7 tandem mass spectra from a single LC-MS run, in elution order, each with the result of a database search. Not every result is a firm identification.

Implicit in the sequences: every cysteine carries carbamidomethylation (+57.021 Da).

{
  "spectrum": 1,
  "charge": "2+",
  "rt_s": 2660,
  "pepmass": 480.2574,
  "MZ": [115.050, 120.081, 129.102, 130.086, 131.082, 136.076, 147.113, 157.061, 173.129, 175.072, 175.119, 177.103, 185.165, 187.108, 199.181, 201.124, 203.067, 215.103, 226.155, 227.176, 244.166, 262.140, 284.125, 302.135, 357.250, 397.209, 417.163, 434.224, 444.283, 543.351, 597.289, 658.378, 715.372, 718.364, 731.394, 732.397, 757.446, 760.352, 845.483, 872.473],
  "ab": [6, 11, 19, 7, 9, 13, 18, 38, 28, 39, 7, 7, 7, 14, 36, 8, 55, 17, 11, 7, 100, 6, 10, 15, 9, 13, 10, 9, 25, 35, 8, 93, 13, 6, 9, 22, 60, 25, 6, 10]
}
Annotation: 129.102 y1-H2O; 130.086 y1-NH3; 147.113 y1; 173.129 int(SL-CO); 175.072 a2; 187.108 int(VS); 201.124 int(SL); 203.067 b2; 215.103 int(DV); 226.155 y2-H2O; 244.166 y2; 284.125 b3-H2O; 302.135 b3; 357.250 y3; 417.163 b4; 444.283 y4; 543.351 y5; 658.378 y6; 757.446 y7; 872.473 y8
Rank 1: SDVDVSLPK - 99%

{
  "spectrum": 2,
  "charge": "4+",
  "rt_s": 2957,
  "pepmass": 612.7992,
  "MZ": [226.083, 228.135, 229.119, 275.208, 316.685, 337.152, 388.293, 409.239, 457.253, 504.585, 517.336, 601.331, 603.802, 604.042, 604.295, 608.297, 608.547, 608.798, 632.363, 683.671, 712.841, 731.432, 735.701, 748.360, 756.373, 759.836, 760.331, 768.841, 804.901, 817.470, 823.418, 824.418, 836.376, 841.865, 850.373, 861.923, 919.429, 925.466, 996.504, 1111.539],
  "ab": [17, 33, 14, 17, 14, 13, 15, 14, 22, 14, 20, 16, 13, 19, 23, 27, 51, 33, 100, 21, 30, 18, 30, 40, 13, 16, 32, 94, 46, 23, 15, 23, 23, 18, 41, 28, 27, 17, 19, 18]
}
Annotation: 226.083 b2-H2O; 229.119 int(ID); 275.208 y2; 316.685 y5^2+; 388.293 y3; 504.585 y12^3+; 517.336 y4; 608.297 precursor-H2O^4+; 608.547 precursor-NH3^4+; 608.798 precursor-NH3^4+ iso1; 632.363 y5; 683.671 y17^3+; 731.432 y6; 735.701 y19^3+; 756.373 y12^2+; 768.841 b14-H2O^2+; 850.373 b15-H2O^2+; 861.923 y14-NH3^2+; 919.429 b9-H2O
Rank 1: ENGVTHAIDYHTTDYVDEIKK - 90%

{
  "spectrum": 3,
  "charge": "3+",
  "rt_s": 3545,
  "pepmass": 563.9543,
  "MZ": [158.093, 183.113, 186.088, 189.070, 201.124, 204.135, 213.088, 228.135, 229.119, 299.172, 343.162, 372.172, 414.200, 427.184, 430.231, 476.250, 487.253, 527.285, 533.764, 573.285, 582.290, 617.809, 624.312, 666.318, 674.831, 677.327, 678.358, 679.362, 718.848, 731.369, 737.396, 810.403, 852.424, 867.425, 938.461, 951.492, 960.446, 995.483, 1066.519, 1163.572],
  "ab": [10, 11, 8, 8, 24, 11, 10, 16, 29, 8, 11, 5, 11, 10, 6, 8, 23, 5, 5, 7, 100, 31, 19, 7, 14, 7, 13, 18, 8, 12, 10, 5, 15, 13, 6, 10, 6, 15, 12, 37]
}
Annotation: 158.093 int(NA-CO); 186.088 int(NA); 201.124 a2; 204.135 y2; 213.088 int(PD); 228.135 int(IN); 229.119 b2; 299.172 int(INA); 343.162 int(DIN); 414.200 int(DINA); 427.184 int(PDVD); 430.231 y4; 476.250 y9^2+; 487.253 y5; 527.285 b5; 533.764 y10^2+; 573.285 y11-H2O^2+; 582.290 y11^2+; 617.809 y12^2+; 624.312 y6; 666.318 y13-NH3^2+; 674.831 y13^2+; 677.327 int(PDVDIH); 731.369 y14^2+; 737.396 y7; 852.424 y8; 951.492 y9; 1066.519 y10; 1163.572 y11
Rank 1: LDINAPDVDIHGPEGK - 99%

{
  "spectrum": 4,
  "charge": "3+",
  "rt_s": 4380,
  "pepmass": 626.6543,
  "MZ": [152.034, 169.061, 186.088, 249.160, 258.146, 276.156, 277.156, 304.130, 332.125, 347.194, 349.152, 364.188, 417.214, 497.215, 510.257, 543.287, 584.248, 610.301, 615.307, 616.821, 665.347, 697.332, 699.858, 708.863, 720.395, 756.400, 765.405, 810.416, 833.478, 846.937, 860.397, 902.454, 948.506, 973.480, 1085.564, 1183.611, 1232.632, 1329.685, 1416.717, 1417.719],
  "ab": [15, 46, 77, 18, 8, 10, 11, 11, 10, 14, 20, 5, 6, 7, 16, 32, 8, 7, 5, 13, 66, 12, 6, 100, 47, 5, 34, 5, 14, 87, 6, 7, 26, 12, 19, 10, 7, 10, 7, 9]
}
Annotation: 169.061 b2-NH3; 186.088 b2; 249.160 int(YI-CO); 258.146 y2-H2O; 276.156 y2; 277.156 int(YI); 332.125 b3-NH3; 347.194 y3; 349.152 b3; 364.188 int(YIS); 497.215 int(PFHD); 510.257 y4; 543.287 y9^2+; 610.301 int(PFHDI); 616.821 y10^2+; 665.347 y11^2+; 699.858 y12-H2O^2+; 708.863 y12^2+; 720.395 y6; 756.400 y13-H2O^2+; 765.405 y13^2+; 833.478 y7; 846.937 y14^2+; 902.454 y15-NH3^2+; 948.506 y8; 1085.564 y9; 1232.632 y10; 1329.685 y11; 1416.717 y12; 1417.719 y12 iso1
Rank 1: GQYISPFHDIPIYAEK - 99%

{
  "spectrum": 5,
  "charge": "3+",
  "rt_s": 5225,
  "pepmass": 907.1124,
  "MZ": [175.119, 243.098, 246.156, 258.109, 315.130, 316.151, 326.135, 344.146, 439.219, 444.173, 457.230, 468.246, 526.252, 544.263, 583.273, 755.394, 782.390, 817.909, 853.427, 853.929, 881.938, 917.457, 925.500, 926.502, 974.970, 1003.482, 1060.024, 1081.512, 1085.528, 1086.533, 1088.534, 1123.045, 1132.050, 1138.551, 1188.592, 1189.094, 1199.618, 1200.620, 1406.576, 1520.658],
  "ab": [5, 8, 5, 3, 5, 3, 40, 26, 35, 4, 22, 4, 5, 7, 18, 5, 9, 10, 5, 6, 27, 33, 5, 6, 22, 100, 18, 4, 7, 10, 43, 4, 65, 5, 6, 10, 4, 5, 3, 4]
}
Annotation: 175.119 y1; 243.098 b2; 316.151 a3; 326.135 b3-H2O; 344.146 b3; 439.219 b4-H2O; 457.230 b4; 526.252 b5-H2O; 544.263 b5; 583.273 b6-H2O; 782.390 y16^2+; 817.909 y17^2+; 853.427 y18^2+; 853.929 y18^2+ iso1; 881.938 y19^2+; 917.457 y20^2+; 974.970 y21^2+; 1003.482 y22^2+; 1060.024 y23^2+; 1088.534 y24^2+; 1123.045 y25-H2O^2+; 1132.050 y25^2+; 1188.592 y26^2+; 1189.094 y26^2+ iso1
Rank 1: [+42.0106]-AETLSGLGDAGAAGAAAVSSAASETETRR - 90%
Probably co-isolated: ADQELMTYSHDNIICGITSVSFSK, charge 3, m/z 906.09; its peaks: 315.130 b3; 444.173 b4; 468.246 y4; 755.394 y7; 925.500 y9; 1085.528 y10

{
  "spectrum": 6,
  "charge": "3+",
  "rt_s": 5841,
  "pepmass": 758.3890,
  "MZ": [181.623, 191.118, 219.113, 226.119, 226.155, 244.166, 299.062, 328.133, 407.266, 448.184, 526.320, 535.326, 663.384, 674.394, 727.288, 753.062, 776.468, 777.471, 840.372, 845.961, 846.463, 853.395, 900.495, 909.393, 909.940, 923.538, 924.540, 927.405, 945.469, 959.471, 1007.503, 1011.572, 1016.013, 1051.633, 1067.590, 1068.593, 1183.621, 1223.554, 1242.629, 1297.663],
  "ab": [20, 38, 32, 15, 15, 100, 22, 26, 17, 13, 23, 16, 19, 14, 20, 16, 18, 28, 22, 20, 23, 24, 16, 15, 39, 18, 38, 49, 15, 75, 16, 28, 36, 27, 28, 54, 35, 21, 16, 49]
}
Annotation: 226.155 y2-H2O; 244.166 y2; 909.940 b17^2+
Rank 1: TEAGATLTVKEDQVFPMNPPK - 60%
Probably co-isolated: FANDGSFLQQFLK, charge 2, m/z 757.89; its peaks: 219.113 b2; 407.266 y3; 448.184 b4; 535.326 y4; 663.384 y5; 776.468 y6; 923.538 y7; 1067.590 y9

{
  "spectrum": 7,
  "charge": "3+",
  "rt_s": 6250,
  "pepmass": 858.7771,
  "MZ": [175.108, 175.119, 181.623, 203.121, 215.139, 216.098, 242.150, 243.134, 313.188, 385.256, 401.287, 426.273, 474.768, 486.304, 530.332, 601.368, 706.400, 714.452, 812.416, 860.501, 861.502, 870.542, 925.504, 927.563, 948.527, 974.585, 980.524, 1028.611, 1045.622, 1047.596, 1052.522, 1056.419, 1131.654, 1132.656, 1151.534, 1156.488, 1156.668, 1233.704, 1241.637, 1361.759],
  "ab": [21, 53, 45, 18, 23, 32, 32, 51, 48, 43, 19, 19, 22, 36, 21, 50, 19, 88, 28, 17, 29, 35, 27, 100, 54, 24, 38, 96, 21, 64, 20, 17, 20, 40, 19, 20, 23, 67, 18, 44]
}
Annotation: 175.108 y2; 474.768 b9^2+; 706.400 b7; 948.527 b9; 1047.596 b10; 1241.637 b23-NH3^2+
Rank 1: RGPAPLNLEVPTYEFTSDDVVVVG - 60%
Probably co-isolated: IGAAIQEELGYNCQTGGVIAEILR, charge 3, m/z 859.11; its peaks: 175.119 y1; 242.150 b3; 313.188 b4; 401.287 y3; 426.273 b5; 530.332 y4; 601.368 y5; 714.452 y6; 812.416 b8; 870.542 y8; 925.504 b9; 927.563 y9; 1028.611 y10; 1156.668 y11

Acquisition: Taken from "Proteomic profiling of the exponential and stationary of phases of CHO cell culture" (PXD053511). Biological source: Cricetulus griseus. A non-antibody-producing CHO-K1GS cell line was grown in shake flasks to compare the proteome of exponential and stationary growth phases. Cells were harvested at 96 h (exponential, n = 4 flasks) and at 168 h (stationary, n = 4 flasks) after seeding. Peptides were generated by digestion with trypsin. Recorded with HCD fragmentation (instrument: Orbitrap Eclipse).